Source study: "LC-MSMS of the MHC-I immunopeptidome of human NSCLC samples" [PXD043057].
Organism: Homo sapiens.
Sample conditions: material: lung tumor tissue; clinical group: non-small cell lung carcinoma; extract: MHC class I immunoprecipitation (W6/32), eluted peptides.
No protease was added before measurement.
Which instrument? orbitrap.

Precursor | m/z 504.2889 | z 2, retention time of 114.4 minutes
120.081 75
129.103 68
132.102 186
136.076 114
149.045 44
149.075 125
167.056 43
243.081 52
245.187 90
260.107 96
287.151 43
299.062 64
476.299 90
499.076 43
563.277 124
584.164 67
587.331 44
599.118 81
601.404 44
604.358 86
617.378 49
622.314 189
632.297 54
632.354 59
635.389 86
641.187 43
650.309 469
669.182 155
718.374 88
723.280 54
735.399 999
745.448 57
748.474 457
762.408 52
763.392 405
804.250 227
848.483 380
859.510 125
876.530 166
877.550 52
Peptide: MQFRSILI (0.99)
Cleavages seen: 7 of 7 | Measured neutral mass: 1006.563 Da
Fragment matches:
735.399 → a6
650.309 → b5
748.474 → y6
763.392 → b6
622.314 → a5
132.102 → y1
876.530 → y7
859.510 → y7-NH3
563.277 → b4
260.107 → b2
245.187 → y2
120.081 → imm F
632.297 → b5-H2O
243.081 → b2-NH3
601.404 → y5